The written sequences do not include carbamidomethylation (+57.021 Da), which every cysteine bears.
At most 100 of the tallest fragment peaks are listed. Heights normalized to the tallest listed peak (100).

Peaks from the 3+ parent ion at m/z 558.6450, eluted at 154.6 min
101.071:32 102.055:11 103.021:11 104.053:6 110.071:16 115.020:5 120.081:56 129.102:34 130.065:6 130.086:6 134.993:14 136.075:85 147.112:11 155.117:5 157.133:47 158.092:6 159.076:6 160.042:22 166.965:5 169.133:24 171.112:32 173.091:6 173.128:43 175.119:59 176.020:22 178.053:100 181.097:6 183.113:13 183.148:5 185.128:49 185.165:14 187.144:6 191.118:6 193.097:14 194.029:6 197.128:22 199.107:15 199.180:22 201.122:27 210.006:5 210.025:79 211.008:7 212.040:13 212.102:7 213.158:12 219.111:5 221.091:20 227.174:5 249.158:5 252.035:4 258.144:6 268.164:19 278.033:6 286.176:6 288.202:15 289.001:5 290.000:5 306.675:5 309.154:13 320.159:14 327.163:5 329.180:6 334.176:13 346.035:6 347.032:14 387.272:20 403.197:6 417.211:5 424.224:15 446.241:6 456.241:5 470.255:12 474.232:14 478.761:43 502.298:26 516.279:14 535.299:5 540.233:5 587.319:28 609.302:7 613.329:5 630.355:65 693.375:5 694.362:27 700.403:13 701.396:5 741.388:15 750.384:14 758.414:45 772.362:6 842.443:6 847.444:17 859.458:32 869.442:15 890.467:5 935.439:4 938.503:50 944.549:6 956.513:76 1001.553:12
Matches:
1. IATVGYLPTQQDVLR (confidence 99%)
Formula: C75H124N20O23
Monoisotopic mass: 1672.9148 Da
Share of listed intensity explained: 55%
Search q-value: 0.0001
Protein match: Guanine nucleotide-binding protein subunit alpha-11 (Gna11, P21278)
Protein positions: 167-181
Taxon: Mus musculus
Stretches of unproven order: I1-A2, V4-Y6
Matched peaks:
101.071	Q immonium
136.075	Y immonium
157.133	a2
158.092	y1-NH3
171.112	PT-CO internal
173.091	AT internal
173.128	TV-CO internal
175.119	y1
181.097	PT-H2O internal
183.113	TV-H2O internal
185.128	b2
185.165	VL-CO internal
193.097	GY-CO internal
199.107	PT internal
201.122	TV internal
213.158	VL internal
221.091	GY internal
258.144	TVG internal
268.164	b3-H2O
286.176	b3
288.202	y2
306.675	y5-H2O^2
320.159	VGY internal
329.180	ATVG internal
334.176	GYL internal
387.272	y3
456.241	QDVL internal
478.761	y8^2
502.298	y4
535.299	y9^2
587.319	b6-H2O
613.329	y5-NH3
630.355	y5
700.403	b7-H2O
741.388	y6-NH3
758.414	y6
859.458	y7
938.503	y8-H2O
956.513	y8

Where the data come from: Species in the dataset: Homo sapiens and Mus musculus. Recorded for this sample: material: heart; time: neonatal (postnatal day 1); extract: mitochondria-enriched protein extract. The peptides result from digestion with trypsin. The mass spectrometer was Q Exactive.